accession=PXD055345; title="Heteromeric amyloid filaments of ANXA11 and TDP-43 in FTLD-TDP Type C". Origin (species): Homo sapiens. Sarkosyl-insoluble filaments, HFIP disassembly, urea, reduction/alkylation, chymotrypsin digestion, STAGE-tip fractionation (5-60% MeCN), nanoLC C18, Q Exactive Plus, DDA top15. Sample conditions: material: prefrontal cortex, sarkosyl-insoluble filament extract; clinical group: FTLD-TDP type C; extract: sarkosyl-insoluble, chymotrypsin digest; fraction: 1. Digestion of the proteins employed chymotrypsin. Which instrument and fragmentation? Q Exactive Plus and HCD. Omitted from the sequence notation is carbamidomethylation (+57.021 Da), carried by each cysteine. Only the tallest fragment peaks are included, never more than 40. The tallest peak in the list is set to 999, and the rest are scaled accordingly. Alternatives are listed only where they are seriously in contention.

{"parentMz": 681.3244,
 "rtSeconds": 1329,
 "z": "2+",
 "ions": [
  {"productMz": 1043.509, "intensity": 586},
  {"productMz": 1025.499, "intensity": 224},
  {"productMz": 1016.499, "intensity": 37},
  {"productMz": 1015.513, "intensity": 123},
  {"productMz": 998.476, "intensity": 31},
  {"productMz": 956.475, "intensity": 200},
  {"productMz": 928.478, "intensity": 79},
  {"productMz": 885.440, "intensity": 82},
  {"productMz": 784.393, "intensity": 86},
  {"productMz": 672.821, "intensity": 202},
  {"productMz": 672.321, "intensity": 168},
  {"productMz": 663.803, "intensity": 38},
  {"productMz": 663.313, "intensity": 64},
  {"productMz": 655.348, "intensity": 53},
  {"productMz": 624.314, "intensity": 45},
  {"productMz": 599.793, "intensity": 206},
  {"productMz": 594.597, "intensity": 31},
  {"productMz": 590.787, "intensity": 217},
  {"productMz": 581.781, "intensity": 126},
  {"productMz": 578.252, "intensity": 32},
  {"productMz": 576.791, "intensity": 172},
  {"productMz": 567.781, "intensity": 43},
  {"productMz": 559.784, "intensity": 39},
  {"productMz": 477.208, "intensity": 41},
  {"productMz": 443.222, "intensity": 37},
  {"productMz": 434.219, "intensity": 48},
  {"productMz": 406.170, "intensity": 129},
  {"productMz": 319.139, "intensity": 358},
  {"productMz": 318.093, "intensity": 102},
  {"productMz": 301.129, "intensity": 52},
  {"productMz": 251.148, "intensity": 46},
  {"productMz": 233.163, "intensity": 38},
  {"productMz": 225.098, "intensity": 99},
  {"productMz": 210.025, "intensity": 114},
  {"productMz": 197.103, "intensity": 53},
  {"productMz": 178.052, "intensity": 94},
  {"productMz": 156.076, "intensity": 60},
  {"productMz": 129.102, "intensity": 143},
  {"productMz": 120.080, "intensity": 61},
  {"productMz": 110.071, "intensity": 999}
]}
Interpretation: RLQAGEETASHY - 0.99
Modified residues: none
Elemental formula: C57H88N18O21
Error: -2.1 ppm
Explained intensity: 75%
From protein: Neurochondrin (NCDN, Q9UBB6)
Location: 706-717
Species: Homo sapiens
Observed mass: 1360.634 Da
Order not shown by the fragments: R1-E6
Peaks accounted for:
319.139,y2
406.170,y3
477.208,y4
578.252,y5
655.348,b6
784.393,b7
885.440,b8
443.222,b8++
956.475,b9
1043.509,b10
590.787,b11++
301.129,y2-H2O
434.219,b8-H2O++
1025.499,b10-H2O
581.781,b11-H2O++
928.478,a9
1015.513,a10
672.321,parent-H2O++
197.103,internal-SH-CO
225.098,internal-SH
110.071,immonium H
672.821,parent-H2O++ 13C